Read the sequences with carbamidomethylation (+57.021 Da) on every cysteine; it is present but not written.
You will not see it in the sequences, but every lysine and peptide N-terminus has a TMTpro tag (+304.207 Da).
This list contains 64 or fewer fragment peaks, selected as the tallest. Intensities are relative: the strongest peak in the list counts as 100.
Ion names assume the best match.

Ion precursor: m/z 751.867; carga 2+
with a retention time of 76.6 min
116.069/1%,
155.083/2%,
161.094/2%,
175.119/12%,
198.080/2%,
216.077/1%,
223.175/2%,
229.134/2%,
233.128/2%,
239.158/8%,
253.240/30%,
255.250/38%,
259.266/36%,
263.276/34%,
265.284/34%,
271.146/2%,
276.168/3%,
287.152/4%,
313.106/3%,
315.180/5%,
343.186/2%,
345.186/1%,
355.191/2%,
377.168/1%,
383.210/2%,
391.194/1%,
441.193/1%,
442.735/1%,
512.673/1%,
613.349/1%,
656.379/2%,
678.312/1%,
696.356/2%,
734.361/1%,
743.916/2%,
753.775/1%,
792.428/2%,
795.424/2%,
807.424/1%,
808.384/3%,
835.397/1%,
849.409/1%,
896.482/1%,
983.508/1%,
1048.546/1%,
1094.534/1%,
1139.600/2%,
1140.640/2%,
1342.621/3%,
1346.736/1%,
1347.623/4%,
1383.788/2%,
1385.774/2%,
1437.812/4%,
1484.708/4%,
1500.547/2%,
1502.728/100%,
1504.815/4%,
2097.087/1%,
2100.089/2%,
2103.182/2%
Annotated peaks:
y1 +R 175.119
y2 +T 276.168
y3 +D 391.194
b3 +FED 696.356
b4 +V 795.424
b5 +T 896.482
b6 +S 983.508
b7-H2O 1094.534
prec 1502.728
Best hit: FEDVTSEDTR (prob. 90%)
Modified residues: only the fixed ones
Formula: C57[13C]7H100N14[15N]2O25
Share of listed intensity explained: 31%
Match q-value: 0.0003
Order not fixed by the main ion series: F1-D3

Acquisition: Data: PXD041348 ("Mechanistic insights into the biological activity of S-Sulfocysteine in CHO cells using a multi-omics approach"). The sample was prepared from Cricetulus griseus. Sample conditions: run type: fraction series; strain: CHO-K1 GS; material: cells; extract: tryptic peptides, high pH reversed-phase fraction; fraction: fraction 1. Proteins were digested with trypsin. Instrument for these spectra: timsTOF Pro.